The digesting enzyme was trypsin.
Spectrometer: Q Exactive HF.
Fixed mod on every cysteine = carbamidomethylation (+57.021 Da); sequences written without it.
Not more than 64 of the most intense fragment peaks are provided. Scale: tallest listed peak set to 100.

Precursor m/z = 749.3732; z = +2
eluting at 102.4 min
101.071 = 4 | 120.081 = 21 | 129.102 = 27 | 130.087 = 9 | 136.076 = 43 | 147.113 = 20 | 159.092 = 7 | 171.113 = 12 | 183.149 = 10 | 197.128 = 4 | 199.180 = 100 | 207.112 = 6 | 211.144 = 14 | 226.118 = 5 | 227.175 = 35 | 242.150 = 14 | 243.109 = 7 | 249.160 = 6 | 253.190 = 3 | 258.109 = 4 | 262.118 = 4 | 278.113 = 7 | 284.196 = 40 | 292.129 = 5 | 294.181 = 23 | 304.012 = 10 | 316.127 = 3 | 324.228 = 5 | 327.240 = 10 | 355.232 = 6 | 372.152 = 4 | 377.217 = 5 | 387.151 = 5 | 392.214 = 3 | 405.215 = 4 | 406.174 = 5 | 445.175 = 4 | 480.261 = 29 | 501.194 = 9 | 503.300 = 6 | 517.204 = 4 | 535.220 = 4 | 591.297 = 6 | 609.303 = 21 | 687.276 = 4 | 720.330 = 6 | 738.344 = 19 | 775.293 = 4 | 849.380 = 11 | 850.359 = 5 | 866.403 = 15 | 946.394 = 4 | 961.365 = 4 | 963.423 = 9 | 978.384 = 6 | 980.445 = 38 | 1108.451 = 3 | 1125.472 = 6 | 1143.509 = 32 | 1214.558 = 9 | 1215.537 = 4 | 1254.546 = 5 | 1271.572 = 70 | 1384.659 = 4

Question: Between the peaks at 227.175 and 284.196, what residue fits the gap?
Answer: Here the gap is 57.021, a match for glycine (G) with its residue mass of 57.021.

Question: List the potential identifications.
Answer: LLGAYNQEEWFK
Assignment confidence: 99%

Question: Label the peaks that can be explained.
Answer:
101.071  immonium Q
120.081  immonium F
129.102  y1-H2O
130.087  y1-NH3
136.076  immonium Y
147.113  y1
159.092  immonium W
171.113  internal LG
199.180  a2
227.175  b2
242.150  internal LGA
243.109  internal NQ
258.109  internal QE
278.113  internal YN
284.196  b3
292.129  internal GAY
294.181  y2
316.127  internal EW
327.240  a4
355.232  b4
372.152  internal NQE
387.151  internal QEE
405.215  internal LGAY
406.174  internal YNQ
445.175  internal EEW
480.261  y3
501.194  internal NQEE
591.297  y4-H2O
609.303  y4
720.330  y5-H2O
738.344  y5
849.380  y6-NH3
866.403  y6
963.423  y7-NH3
980.445  y7
1143.509  y8
1254.546  y10-NH3
1271.572  y10
1384.659  y11

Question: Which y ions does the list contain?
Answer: y1, y2, y3, y4, y5, y6, y7, y8, y10 and y11.

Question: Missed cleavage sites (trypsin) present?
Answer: No site was missed.

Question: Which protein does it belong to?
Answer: Endolytic murein transglycosylase (mltG, A0ABN0B8C5), residues 178 to 189; the same sequence is also encoded elsewhere (other genes: 1).